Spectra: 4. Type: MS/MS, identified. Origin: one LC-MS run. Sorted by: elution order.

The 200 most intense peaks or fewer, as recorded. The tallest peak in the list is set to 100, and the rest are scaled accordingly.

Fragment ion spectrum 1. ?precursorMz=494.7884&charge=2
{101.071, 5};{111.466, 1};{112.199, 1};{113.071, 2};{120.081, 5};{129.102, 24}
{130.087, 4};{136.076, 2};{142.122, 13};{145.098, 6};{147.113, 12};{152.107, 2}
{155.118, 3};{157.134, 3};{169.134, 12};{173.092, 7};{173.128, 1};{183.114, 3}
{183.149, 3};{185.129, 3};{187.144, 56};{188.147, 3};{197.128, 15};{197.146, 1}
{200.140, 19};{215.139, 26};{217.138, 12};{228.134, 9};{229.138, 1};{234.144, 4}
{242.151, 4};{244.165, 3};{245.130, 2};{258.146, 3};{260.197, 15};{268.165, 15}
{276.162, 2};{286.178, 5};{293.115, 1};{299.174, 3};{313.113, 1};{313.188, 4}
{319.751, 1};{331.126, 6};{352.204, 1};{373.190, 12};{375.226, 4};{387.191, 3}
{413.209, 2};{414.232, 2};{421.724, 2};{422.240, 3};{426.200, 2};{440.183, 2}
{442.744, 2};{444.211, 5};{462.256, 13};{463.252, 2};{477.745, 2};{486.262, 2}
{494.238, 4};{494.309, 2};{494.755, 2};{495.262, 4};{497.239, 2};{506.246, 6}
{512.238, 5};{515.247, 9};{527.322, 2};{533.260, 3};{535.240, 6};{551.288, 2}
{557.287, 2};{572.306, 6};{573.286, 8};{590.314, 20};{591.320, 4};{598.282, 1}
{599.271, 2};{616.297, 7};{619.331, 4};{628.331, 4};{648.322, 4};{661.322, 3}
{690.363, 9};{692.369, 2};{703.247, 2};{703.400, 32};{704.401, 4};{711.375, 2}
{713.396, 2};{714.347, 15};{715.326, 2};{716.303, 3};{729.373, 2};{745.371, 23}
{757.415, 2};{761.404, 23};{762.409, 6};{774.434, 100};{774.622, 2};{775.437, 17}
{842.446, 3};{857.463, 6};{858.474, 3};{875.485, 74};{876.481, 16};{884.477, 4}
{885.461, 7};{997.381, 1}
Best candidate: ITALQSDIK
Probability correct: 0.99
PTMs: none; Explained intensity: 62%; Organism: Cellulophaga lytica
Annotated peaks: 774.434 [y7] | 875.485 [y8] | 187.144 [a2] | 703.400 [y6] | 215.139 [b2] | 129.102 [y1-H2O] | 590.314 [y5] | 775.437 [y7 iso1] | 876.481 [y8 iso1] | 260.197 [y2] | 268.165 [b3-H2O] | 197.128 [b2-H2O] | 462.256 [y4] | 147.113 [y1] | 573.286 [y5-NH3] | 173.092 [TA internal] | 145.098 [TA-CO internal] | 331.126 [QSD internal] | 572.306 [y5-H2O] | 444.211 [LQSD internal] | 286.178 [b3] | 101.071 [immonium Q] | 375.226 [y3] | 591.320 [y5 iso1] | 130.087 [y1-NH3] | 313.188 [ALQ internal] | 704.401 [y6 iso1] | 242.151 [LQ internal] | 185.129 [AL internal] | 157.134 [AL-CO internal] | 188.147 [a2 iso1] | 757.415 [y7-NH3] | 414.232 [TALQ internal] | 729.373 [b7] | 527.322 [b5] | 711.375 [b7-H2O] | 313.113 [QSD-H2O internal] | 352.204 [y6^2]

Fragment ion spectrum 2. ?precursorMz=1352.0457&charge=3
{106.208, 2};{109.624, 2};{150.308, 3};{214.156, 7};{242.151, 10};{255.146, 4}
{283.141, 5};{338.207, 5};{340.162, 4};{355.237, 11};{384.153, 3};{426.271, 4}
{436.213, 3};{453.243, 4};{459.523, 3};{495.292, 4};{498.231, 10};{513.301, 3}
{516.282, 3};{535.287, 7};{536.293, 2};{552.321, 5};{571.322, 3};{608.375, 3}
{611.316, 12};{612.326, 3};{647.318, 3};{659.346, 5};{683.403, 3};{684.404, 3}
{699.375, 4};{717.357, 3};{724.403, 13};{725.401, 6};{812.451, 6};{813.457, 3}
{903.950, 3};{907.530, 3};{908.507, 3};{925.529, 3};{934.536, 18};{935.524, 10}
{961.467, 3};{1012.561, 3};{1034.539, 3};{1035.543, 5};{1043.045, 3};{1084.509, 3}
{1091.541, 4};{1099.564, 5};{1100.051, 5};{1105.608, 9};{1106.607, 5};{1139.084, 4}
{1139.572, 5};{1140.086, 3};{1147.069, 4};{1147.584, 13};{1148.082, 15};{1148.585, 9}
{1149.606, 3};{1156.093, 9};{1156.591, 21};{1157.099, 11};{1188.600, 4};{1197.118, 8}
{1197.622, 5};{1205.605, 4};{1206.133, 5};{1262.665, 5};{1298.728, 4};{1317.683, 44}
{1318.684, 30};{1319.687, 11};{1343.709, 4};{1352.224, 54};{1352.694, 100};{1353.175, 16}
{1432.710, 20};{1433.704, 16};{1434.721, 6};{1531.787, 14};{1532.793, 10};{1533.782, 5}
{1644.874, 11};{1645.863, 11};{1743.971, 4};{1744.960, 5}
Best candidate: QLIASGLELSSKADENTTGPANLVIVDPDGNPILLDQHV
Probability correct: 0.99
PTMs: none; Explained intensity: 58%; Organism: Cellulophaga lytica
Annotated peaks: 1317.683 [y12] | 1318.684 [y12 iso1] | 1156.591 [b23^2 iso1] | 1432.710 [y13] | 934.536 [y8] | 1433.704 [y13 iso1] | 1148.082 [b23-NH3^2 iso1] | 1531.787 [y14] | 724.403 [y6] | 1147.584 [b23-NH3^2] | 611.316 [y5] | 1644.874 [y15] | 355.237 [b3] | 1157.099 [b23^2 iso2] | 1319.687 [y12 iso2] | 242.151 [b2] | 498.231 [y4] | 1532.793 [y14 iso1] | 1105.608 [y10] | 1156.093 [b23^2] | 1148.585 [b23-NH3^2 iso2] | 1197.118 [b24-NH3^2] | 214.156 [a2] | 725.401 [y6 iso1] | 812.451 [b8] | 1106.607 [y10 iso1] | 1197.622 [b24-NH3^2 iso1] | 659.346 [y12^2] | 283.141 [PAN internal] | 1099.564 [b22^2] | 552.321 [b6-H2O] | 338.207 [b3-NH3] | 495.292 [b5-H2O] | 1205.605 [b24^2] | 426.271 [b4] | 1147.069 [b23-H2O^2] | 255.146 [y2] | 340.162 [GPAN internal] | 1298.728 [b13] | 384.153 [PDGN internal] | 925.529 [b9] | 813.457 [b8 iso1] | 513.301 [b5] | 516.282 [y9-NH3^2] | 683.403 [b7] | 1012.561 [b10] | 612.326 [y5 iso1] | 908.507 [b9-NH3] | 907.530 [b9-H2O] | 608.375 [PANLVI internal]

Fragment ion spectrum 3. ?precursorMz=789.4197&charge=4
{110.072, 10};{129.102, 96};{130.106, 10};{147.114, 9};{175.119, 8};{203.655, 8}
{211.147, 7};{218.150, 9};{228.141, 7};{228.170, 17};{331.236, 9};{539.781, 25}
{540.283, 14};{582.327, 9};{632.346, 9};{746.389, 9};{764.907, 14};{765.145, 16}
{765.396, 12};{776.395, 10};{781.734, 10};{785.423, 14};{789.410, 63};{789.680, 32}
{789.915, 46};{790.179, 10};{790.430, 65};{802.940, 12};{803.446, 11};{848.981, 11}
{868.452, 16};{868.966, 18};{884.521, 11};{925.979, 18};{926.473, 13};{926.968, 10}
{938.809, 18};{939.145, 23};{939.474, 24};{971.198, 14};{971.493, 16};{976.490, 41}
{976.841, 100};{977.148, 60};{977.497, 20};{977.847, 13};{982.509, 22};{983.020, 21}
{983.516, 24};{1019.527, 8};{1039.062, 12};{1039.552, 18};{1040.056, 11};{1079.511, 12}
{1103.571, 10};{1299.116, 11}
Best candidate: VKLDEIDHQILDMLIDNTRTPFTDIAK
Probability correct: 0.90
PTMs: none; Explained intensity: 39%; Organism: Cellulophaga lytica
Annotated peaks: 129.102 [y1-H2O] | 976.490 [y25^3] | 539.781 [b9^2] | 939.474 [y24^3 iso2] | 939.145 [y24^3 iso1] | 982.509 [y17^2] | 938.809 [y24^3] | 925.979 [y16^2] | 228.170 [b2] | 868.452 [y15^2] | 540.283 [b9^2 iso1] | 926.473 [y16^2 iso1] | 802.940 [y14^2] | 1039.062 [y18^2] | 803.446 [y14^2 iso1] | 926.968 [y16^2 iso2] | 130.106 [y1-H2O iso1] | 110.072 [immonium H] | 331.236 [y3] | 218.150 [y2] | 746.389 [y13^2] | 632.346 [y11^2] | 147.114 [y1] | 211.147 [b2-NH3]

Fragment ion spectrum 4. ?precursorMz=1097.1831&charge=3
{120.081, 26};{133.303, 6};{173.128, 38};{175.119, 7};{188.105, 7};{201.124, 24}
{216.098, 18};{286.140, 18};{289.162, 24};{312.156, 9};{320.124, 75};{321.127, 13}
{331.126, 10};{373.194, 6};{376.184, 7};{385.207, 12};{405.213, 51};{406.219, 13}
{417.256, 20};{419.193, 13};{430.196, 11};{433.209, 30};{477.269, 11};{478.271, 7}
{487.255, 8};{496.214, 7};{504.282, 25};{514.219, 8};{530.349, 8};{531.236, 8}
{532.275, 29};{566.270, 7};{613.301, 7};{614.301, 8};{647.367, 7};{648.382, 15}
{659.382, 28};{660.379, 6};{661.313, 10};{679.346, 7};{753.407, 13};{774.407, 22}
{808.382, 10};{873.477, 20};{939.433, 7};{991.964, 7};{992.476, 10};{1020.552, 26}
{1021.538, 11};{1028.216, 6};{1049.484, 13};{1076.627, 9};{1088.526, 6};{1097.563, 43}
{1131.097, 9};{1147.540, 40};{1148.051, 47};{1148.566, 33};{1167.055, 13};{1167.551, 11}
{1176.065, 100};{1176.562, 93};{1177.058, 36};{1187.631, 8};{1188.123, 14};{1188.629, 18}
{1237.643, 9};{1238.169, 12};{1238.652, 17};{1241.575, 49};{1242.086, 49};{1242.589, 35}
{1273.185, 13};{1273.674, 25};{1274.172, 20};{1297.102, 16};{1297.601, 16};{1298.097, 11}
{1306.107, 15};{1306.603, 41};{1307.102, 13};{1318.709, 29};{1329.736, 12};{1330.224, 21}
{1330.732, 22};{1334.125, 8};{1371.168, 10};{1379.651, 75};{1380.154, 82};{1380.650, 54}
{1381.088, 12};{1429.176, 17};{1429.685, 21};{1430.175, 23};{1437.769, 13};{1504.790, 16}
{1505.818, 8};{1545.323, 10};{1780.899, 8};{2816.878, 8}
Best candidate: FGDIVFEMGPVDSDFEGEGLQFVDEIKGGR
Probability correct: 0.99
PTMs: none; Explained intensity: 69%; Organism: Cellulophaga lytica
Annotated peaks: 1176.065 [y22^2] | 1176.562 [y22^2 iso1] | 1380.154 [y25^2 iso1] | 1379.651 [y25^2] | 320.124 [b3] | 1380.650 [y25^2 iso2] | 405.213 [a4] | 1242.086 [y23^2 iso1] | 1241.575 [y23^2] | 1148.051 [y21^2 iso1] | 1306.603 [y24^2 iso1] | 1147.540 [y21^2] | 1177.058 [y22^2 iso2] | 1242.589 [y23^2 iso2] | 433.209 [b4] | 1318.709 [y12] | 532.275 [b5] | 659.382 [y6] | 1020.552 [y9] | 120.081 [immonium F] | 504.282 [a5] | 289.162 [y3] | 1430.175 [y26^2 iso2] | 774.407 [y7] | 1429.685 [y26^2 iso1] | 873.477 [y8] | 417.256 [y4] | 286.140 [GDI internal] | 1429.176 [y26^2] | 1504.790 [y14] | 1297.601 [y24-H2O^2 iso1] | 1297.102 [y24-H2O^2] | 1306.107 [y24^2] | 1167.055 [y22-H2O^2] | 1307.102 [y24^2 iso2] | 321.127 [b3 iso1] | 1049.484 [y19^2] | 406.219 [a4 iso1] | 385.207 [GDIV internal] | 1167.551 [y22-H2O^2 iso1] | 1298.097 [y24-H2O^2 iso2] | 808.382 [b7] | 312.156 [PVD internal] | 530.349 [y5] | 1780.899 [y16] | 679.346 [b6] | 376.184 [VFE internal] | 939.433 [b8] | 991.964 [y18^2] | 175.119 [y1]

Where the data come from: Species in the dataset: Cellulophaga lytica and Pseudosulfitobacter pseudonitzschiae. Proteins were digested with trypsin. The spectra come from Orbitrap Exploris 480, and fragmentation was by HCD.